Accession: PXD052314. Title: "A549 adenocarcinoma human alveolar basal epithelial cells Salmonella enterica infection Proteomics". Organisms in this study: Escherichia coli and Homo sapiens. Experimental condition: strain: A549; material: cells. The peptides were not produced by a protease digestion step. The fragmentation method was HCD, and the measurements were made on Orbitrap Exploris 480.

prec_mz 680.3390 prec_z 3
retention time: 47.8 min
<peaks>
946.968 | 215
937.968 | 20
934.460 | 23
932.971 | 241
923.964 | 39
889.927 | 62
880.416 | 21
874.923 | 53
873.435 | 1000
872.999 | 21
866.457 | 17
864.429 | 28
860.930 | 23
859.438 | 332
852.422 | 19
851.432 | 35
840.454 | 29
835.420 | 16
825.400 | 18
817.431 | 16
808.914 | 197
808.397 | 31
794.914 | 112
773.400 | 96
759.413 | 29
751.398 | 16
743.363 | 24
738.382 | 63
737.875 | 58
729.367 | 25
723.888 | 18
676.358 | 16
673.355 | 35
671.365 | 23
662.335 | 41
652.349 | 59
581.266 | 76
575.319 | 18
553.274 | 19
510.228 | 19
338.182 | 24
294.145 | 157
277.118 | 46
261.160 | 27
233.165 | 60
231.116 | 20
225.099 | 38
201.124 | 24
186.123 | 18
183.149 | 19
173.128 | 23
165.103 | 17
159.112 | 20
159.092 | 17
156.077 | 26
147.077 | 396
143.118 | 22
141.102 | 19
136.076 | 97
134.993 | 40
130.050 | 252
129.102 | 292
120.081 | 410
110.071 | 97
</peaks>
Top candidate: FLYTGRQPRPEEAAEFQ
How sure: near certain, 99%
Next best: none found
Mods: none | Elemental formula: C92H135N25O28 | Error: +2.1 ppm | Bonds covered: 10 of 16 | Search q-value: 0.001 | Taxon: Homo sapiens
Labelled peaks:
<peaks>
946.968 | 215 <b16²⁺>
937.968 | 20 <b16-H2O²⁺>
934.460 | 23 <unassigned>
932.971 | 241 <unassigned>
923.964 | 39 <unassigned>
889.927 | 62 <y15²⁺>
880.416 | 21 <unassigned>
874.923 | 53 <unassigned>
873.435 | 1000 <b15²⁺>
872.999 | 21 <unassigned>
866.457 | 17 <b7>
864.429 | 28 <b15-H2O²⁺>
860.930 | 23 <unassigned>
859.438 | 332 <unassigned>
852.422 | 19 <unassigned>
851.432 | 35 <unassigned>
840.454 | 29 <unassigned>
835.420 | 16 <unassigned>
825.400 | 18 <unassigned>
817.431 | 16 <unassigned>
808.914 | 197 <b14²⁺>
808.397 | 31 <y14²⁺>
794.914 | 112 <unassigned>
773.400 | 96 <b13²⁺>
759.413 | 29 <unassigned>
751.398 | 16 <unassigned>
743.363 | 24 <unassigned>
738.382 | 63 <b12²⁺ 13C>
737.875 | 58 <b12²⁺>
729.367 | 25 <y12²⁺>
723.888 | 18 <unassigned>
676.358 | 16 <unassigned>
673.355 | 35 <b11²⁺>
671.365 | 23 <unassigned>
662.335 | 41 <unassigned>
652.349 | 59 <unassigned>
581.266 | 76 <unassigned>
575.319 | 18 <unassigned>
553.274 | 19 <unassigned>
510.228 | 19 <unassigned>
338.182 | 24 <unassigned>
294.145 | 157 <y2>
277.118 | 46 <y2-NH3>
261.160 | 27 <b2>
233.165 | 60 <a2>
231.116 | 20 <unassigned>
225.099 | 38 <unassigned>
201.124 | 24 <unassigned>
186.123 | 18 <unassigned>
183.149 | 19 <unassigned>
173.128 | 23 <unassigned>
165.103 | 17 <unassigned>
159.112 | 20 <unassigned>
159.092 | 17 <unassigned>
156.077 | 26 <unassigned>
147.077 | 396 <y1>
143.118 | 22 <unassigned>
141.102 | 19 <unassigned>
136.076 | 97 <imm. Y>
134.993 | 40 <unassigned>
130.050 | 252 <y1-NH3>
129.102 | 292 <unassigned>
120.081 | 410 <imm. F>
110.071 | 97 <unassigned>
</peaks>